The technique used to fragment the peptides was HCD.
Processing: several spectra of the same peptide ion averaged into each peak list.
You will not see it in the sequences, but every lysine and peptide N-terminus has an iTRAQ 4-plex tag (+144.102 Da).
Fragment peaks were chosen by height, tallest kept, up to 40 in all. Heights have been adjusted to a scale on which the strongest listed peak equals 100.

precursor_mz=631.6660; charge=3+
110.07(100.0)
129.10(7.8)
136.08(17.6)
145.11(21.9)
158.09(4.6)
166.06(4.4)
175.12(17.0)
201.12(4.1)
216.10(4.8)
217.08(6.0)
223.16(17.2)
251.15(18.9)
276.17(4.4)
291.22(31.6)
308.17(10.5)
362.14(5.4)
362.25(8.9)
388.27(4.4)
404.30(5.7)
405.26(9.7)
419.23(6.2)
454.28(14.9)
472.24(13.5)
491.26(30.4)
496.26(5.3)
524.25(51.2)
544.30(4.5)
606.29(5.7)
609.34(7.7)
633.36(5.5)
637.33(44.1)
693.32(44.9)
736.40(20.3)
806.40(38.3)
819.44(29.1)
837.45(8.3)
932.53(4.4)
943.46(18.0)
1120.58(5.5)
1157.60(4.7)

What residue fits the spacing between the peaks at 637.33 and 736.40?
Difference 99.07, in line with valine (V) (residue mass 99.07).

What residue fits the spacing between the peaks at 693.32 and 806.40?
Difference 113.08, in line with leucine or isoleucine (L/I) (residue mass 113.08).

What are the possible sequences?
* YSEIVTIHLSDNTTR (confident, 99%)

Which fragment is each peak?
y1 +R: 175.12
y2 +T: 276.17
y4 +NT: 491.26
y5 +D: 606.29
y6 +S: 693.32
y7 +L: 806.40
y8 +H: 943.46
y8++: 472.24
y10 +TI: 1157.60
b1 +Y: 308.17
b3 +SE: 524.25
b4 +I: 637.33
b5 +V: 736.40
b6 +T: 837.45
b8++ +IH: 544.30
y1-NH3: 158.09
b6-H2O: 819.44
b7-H2O: 932.53
a3: 496.26
a4: 609.34
internal VT: 201.12
internal NT: 216.10
internal SE: 217.08
internal IH-CO: 223.16
internal IH: 251.15
imm. H: 110.07
imm. Y: 136.08
tag ion: 145.11

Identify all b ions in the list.
b1, b3, b4, b5, b6 and b8.

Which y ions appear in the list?
y1, y2, y4, y5, y6, y7, y8 and y10.

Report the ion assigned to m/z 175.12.
m/z 175.12 corresponds to y1, i.e. the last residue (R), charge 1+.